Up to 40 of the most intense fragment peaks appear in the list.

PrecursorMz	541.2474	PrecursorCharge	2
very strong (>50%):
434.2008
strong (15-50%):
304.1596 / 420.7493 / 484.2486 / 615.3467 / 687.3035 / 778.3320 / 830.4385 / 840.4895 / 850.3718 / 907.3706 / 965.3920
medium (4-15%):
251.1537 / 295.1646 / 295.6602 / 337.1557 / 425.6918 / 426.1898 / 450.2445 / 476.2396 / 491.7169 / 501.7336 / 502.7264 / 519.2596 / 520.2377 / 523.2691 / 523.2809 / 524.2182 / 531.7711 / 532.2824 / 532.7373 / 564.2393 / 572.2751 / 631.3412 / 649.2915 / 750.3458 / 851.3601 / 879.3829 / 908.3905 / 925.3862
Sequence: VDYDREER
Certainty: almost certain, 99%
PTMs: none | Formula: C44H68N14O18 | Monoisotopic mass: 1080.4836 Da | Mass error: -3.1 ppm | Explained intensity: 49% | Bond coverage: 5 of 7 | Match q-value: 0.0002 | Residues whose order the peaks leave open: Y3-R5
Matched peaks: 434.2008 y(6)^2 | 965.3920 y(7)-17 | 778.3320 b(6) | 850.3718 y(6)-17 | 304.1596 y(2) | 907.3706 b(7) | 687.3035 y(5)-17 | 532.7373 prec-17^2 | 426.1898 y(6)-17^2 M+1 | 425.6918 y(6)-17^2 | 491.7169 y(7)^2 | 879.3829 a(7) | 649.2915 b(5) | 564.2393 int YDRE | 572.2751 y(4)-17

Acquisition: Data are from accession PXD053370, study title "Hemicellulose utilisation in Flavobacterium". The sample is from Flavobacterium sp. F52. Sample details: strain: DSM2064 (UW101); material: whole cells; medium: minimal A medium with xyloglucan. enzyme=trypsin. Acquisition instrument: Orbitrap Fusion.